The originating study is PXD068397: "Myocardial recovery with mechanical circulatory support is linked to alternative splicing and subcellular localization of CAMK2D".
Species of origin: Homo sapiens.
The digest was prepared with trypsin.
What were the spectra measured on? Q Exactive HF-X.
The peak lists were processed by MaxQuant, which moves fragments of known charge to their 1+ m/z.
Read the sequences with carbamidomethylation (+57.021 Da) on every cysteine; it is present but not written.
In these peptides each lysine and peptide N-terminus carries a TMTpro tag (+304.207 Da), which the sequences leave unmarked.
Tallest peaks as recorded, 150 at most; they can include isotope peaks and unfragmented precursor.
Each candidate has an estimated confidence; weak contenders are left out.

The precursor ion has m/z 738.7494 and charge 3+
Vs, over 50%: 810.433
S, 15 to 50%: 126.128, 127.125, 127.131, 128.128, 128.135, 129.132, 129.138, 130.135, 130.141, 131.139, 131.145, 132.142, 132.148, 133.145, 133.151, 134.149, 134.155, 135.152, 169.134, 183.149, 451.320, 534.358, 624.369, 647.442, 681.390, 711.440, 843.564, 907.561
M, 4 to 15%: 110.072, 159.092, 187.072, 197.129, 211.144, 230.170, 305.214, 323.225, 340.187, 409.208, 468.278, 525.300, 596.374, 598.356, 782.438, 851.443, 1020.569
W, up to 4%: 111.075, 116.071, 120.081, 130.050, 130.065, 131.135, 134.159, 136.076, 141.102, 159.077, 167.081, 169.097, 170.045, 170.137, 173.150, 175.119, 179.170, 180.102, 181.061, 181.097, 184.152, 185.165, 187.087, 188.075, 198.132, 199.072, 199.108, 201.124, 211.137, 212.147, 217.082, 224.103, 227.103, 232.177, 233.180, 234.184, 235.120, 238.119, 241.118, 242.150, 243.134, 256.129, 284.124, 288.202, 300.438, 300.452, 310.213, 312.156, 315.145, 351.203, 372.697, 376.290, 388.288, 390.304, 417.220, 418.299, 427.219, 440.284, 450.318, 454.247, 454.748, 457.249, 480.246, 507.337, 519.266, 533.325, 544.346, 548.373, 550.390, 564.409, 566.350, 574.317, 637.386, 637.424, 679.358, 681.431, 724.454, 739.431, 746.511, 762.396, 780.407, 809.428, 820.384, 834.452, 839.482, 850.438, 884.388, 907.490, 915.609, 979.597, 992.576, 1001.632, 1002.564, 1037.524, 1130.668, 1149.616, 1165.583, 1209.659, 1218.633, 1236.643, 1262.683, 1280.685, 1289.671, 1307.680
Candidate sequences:
1. YGVGEPLESAPVLM[Oxidation]K (confident)
Modified residues: oxidation on M14
Theoretical neutral mass: 2213.2263 Da
Cleavages seen: 13 of 14
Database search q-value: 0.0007
Protein match: Titin (TTN, Q8WZ42)
Location: 24726-24740
Neutral mass: 2213.226 Da
Order not shown by the fragments: P11-V12
Annotation: 810.43: b5; 907.56: y5; 843.56: y5-CH4SO; 451.32: y1; 130.14: reporter ion; 132.15: reporter ion; 128.13: reporter ion; 127.13: reporter ion; 133.15: reporter ion; 130.14: reporter ion; 128.14: reporter ion; 131.15: reporter ion; 129.14: reporter ion; 126.13: reporter ion; 133.15: reporter ion; 624.37: b3; 134.15: reporter ion; 131.14: reporter ion; 129.13: reporter ion; 132.14: reporter ion; 169.13: internal PV-CO; 134.16: reporter ion; 647.44: y3-CH4SO; 127.13: reporter ion; 711.44: y3; 135.15: reporter ion; 534.36: y2-CH4SO; 183.15: internal PL-CO; 681.39: b4; 211.14: internal PL; 598.36: y2; 340.19: internal EPL; 197.13: internal PV; 782.44: a5; 305.21: cleaved tag; 525.30: b2; 468.28: b1; 1020.57: b7; 187.07: internal GE; 596.37: a3; 1149.62: b8; 1218.63: b9-H2O; 746.51: y4-CH4SO; 310.21: internal PVL; 427.22: internal PLES; 440.28: a1; 136.08: imm. Y; 992.58: a7; 1236.64: b9; 238.12: internal SAP-H2O; 199.07: internal ES-H2O; 1307.68: b10; 284.12: internal GEP; 1289.67: b10-H2O; 212.15: internal PL iso1; 907.49: b6; 169.10: internal AP; 198.13: internal PV iso1; 170.14: internal PV-CO iso1; 184.15: internal PL-CO iso1; 457.25: internal PVLM[Oxidation]; 243.13: internal LE; 256.13: internal SAP; 1001.63: y7-CH4SO; 227.10: internal EP; 159.08: internal SA; 141.10: internal AP-CO; 134.16: reporter ion; 199.11: internal EP-CO; 131.14: reporter ion; 1002.56: b7-H2O; 188.08: internal GE iso1; 217.08: internal ES; 1130.67: y8-CH4SO